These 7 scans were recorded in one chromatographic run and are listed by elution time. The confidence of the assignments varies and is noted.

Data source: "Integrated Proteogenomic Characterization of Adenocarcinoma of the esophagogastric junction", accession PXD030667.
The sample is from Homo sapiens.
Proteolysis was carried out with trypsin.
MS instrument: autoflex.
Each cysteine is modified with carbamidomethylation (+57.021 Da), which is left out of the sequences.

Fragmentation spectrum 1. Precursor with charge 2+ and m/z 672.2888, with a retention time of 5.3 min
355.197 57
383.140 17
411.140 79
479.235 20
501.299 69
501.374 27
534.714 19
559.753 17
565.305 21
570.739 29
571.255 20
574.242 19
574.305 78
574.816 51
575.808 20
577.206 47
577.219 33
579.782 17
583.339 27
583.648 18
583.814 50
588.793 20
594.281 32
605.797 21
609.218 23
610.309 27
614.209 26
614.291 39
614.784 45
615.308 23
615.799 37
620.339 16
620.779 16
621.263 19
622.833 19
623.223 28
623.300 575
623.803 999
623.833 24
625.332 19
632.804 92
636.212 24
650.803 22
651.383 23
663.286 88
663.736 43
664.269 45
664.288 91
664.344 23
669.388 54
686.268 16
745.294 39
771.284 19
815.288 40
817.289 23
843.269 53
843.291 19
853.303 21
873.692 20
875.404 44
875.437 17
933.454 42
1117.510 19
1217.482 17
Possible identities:
* SRS[+79.9663]PS[+79.9663]PAPEKK, probability 55%
* S[+79.9663]RSPS[+79.9663]PAPEKK, probability 35%
The site of the modification is ambiguous.
Marked peaks (best match):
355.20 → int PEK
383.14 → a3
411.14 → b3
501.30 → y4
577.22 → b5-H3PO4
579.78 → y10-H3PO4++
623.30 → precursor-H3PO4++
651.38 → y6-H2O
663.29 → precursor-H2O++
669.39 → y6
745.29 → b7-H3PO4
843.27 → b7
933.45 → y8

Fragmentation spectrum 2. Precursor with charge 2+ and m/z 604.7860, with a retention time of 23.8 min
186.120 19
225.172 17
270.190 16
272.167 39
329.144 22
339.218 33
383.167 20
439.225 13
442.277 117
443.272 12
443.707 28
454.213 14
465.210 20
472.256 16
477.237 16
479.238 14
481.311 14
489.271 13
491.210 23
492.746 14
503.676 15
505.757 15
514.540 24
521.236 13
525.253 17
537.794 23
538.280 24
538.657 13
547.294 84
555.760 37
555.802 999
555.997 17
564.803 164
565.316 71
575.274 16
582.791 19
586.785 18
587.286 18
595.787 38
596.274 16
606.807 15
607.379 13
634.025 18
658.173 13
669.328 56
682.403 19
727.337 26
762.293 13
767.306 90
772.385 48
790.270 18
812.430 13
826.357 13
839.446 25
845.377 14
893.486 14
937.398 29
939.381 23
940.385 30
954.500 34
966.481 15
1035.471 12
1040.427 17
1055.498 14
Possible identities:
* RLS[+79.9663]NTDGLPR, probability 98%
Formula: C46H82N17O19P; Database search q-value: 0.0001
Marked peaks:
270.19 → b2
272.17 → y2
339.22 → b3-H3PO4
442.28 → y4
555.80 → precursor-H3PO4++
595.79 → precursor-H2O++
596.27 → precursor-NH3++
669.33 → b6-H3PO4
767.31 → b6
772.39 → y7
839.45 → b8-H3PO4
937.40 → b8
939.38 → y8
954.50 → y9-H3PO4

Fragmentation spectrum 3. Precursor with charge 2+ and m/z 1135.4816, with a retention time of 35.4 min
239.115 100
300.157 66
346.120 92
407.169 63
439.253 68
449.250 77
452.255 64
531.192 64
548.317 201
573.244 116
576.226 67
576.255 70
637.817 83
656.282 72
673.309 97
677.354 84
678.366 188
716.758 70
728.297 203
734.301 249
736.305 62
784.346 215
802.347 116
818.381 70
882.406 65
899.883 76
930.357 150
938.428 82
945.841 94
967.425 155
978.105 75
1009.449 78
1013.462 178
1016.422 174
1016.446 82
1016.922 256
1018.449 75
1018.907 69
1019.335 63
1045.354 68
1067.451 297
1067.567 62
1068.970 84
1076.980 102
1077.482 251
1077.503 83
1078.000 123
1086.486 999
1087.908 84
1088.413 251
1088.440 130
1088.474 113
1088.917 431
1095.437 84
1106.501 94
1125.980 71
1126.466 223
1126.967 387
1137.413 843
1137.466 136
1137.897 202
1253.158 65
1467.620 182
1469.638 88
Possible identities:
* HTPLVEFEEEESDKRES[+79.9663]E, probability 85%
* none of these, probability 15%
Formula: C92H141N24O41P; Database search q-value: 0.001
Marked peaks:
239.12 → b2
346.12 → y3-H3PO4
439.25 → int PLVE
449.25 → b4
548.32 → b5
677.35 → b6
728.30 → y5
930.36 → y7
967.43 → y16-H3PO4++
1016.42 → y16++
1016.92 → y16++ M+1
1086.49 → precursor-H3PO4++
1126.47 → precursor-H2O++
1126.97 → precursor-NH3++

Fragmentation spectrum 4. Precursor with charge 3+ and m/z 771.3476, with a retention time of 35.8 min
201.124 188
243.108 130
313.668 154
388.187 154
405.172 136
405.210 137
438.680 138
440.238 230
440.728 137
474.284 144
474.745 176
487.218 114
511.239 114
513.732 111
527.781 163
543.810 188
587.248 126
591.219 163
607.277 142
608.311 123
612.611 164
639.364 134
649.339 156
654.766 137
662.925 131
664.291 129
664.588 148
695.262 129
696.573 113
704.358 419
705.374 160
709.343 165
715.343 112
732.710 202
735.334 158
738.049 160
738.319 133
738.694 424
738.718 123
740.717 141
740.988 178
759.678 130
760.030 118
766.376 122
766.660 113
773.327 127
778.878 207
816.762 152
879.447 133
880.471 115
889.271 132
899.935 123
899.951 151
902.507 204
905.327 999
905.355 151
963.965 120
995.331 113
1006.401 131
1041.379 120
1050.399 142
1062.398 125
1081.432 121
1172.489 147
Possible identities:
* [-17.0265]-QGGRCS[+79.9663]PVPGLSSSPSGSPLHGK, probability 50%
* LSVACFYGGTPYGGQFERM[+15.9949]R, probability 5%
* none of these, probability 45%
More than one peptide fits the precursor and some of the fragments.
Marked peaks (best match):
440.24 → y9++
474.75 → y10-H2O++
704.36 → y15++
738.69 → precursor-H3PO4+++
905.33 → b8
1041.38 → b10-H2O
1172.49 → b11

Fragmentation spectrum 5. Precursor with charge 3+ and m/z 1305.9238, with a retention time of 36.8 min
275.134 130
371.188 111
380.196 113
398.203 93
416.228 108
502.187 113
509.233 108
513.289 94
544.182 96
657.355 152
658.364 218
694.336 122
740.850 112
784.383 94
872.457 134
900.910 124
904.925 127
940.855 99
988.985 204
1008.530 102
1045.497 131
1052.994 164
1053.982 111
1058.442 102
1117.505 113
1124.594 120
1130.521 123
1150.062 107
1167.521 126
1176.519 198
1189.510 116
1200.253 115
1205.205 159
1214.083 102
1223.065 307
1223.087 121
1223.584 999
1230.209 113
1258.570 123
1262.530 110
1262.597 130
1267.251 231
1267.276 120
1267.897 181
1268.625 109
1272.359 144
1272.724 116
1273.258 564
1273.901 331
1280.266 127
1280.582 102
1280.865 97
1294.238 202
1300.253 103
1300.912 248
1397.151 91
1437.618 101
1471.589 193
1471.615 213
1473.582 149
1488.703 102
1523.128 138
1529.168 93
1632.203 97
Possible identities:
* SGSALLQSQSS[+79.9663]TEDPKDEPAELKPDSEDLSSQSSASK, probability 20%
* SGSALLQSQS[+79.9663]STEDPKDEPAELKPDSEDLSSQSSASK, probability 15%
* SGSALLQS[+79.9663]QSSTEDPKDEPAELKPDSEDLSSQSSASK, probability 10%
* S[+79.9663]GSALLQSQSSTEDPKDEPAELKPDSEDLSSQSSASK, probability 10%
* none of these, probability 45%
The site of the modification is ambiguous.
Marked peaks (best match):
398.20 → b5-H2O
657.36 → b7
694.34 → y7
872.46 → b9
1052.99 → y20++
1167.52 → b22-NH3++
1214.08 → y23-H2O++
1223.09 → y23++
1258.57 → b13-H3PO4
1273.26 → precursor-H3PO4+++
1280.58 → y24++
1300.25 → precursor-NH3+++
1437.62 → y14
1471.59 → b14

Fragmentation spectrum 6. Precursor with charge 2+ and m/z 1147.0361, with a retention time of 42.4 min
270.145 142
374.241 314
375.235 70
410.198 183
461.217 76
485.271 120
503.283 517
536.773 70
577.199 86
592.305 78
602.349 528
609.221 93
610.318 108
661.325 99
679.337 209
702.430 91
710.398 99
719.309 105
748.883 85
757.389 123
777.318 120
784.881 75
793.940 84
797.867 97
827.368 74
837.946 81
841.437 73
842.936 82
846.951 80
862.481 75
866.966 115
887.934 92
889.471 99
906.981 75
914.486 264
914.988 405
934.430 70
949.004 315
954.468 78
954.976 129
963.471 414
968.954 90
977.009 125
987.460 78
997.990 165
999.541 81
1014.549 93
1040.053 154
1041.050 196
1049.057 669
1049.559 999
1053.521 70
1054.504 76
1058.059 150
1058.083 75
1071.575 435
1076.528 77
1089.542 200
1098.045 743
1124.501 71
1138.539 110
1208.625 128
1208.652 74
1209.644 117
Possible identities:
* TVS[+79.9663]PGSVS[+79.9663]PIHGQGQVVENLK, probability 90%
* T[+79.9663]VSPGSVS[+79.9663]PIHGQGQVVENLK, probability 5%
The site of the modification is ambiguous.
Formula: C92H155N27O37P2
Marked peaks (best match):
270.15 → b3-H3PO4
374.24 → y3
485.27 → y4-H2O
503.28 → y4
602.35 → y5
609.22 → b6
610.32 → b7-H3PO4
777.32 → b8-H3PO4
784.88 → y14-NH3++
793.94 → y15-H3PO4++
842.94 → y15++
914.49 → y18-H3PO4++
914.99 → y18-H3PO4++ M+1
954.47 → y18-H2O++
954.98 → y18-NH3++
963.47 → y18++
987.46 → b10-H3PO4
997.99 → y19-H3PO4++
1014.55 → y9
1071.58 → y10
1098.05 → precursor-H3PO4++
1124.50 → b11-H3PO4
1138.54 → precursor-NH3++
1208.63 → y11

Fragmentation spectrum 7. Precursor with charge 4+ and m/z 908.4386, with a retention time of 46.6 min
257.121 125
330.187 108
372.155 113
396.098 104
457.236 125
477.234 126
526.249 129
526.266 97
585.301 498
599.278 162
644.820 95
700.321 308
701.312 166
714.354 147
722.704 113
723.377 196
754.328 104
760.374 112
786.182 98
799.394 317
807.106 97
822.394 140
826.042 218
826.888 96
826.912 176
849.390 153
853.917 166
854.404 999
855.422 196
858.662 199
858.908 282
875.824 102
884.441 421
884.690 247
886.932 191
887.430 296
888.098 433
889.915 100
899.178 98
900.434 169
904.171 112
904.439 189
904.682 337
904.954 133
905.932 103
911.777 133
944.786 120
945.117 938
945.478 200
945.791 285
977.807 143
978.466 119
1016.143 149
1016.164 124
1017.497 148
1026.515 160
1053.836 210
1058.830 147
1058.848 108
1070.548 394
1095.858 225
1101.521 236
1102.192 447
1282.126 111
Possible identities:
* SLQQQDVTAVPMS[+79.9663]PSSHSPEGRPPPLLPGGPVCK, probability 45%
* SLQQQDVTAVPMSPSSHS[+79.9663]PEGRPPPLLPGGPVCK, probability 25%
* SLQQQDVTAVPMSPS[+79.9663]SHSPEGRPPPLLPGGPVCK, probability 10%
* SLQQQDVTAVPMSPSS[+79.9663]HSPEGRPPPLLPGGPVCK, probability 5%
The site of the modification is ambiguous.
Marked peaks (best match):
396.10 → int PMS[+79.9663]
457.24 → b4
585.30 → b5
700.32 → b6
714.35 → y7
722.70 → y21+++
799.39 → b7
854.40 → y24+++
887.43 → y25+++
900.43 → b8
904.17 → precursor-NH3++++
944.79 → y27+++
977.81 → y28+++
1016.16 → y29+++
1026.52 → y20-NH3++
1058.85 → y30+++
1070.55 → b10
1101.52 → y31+++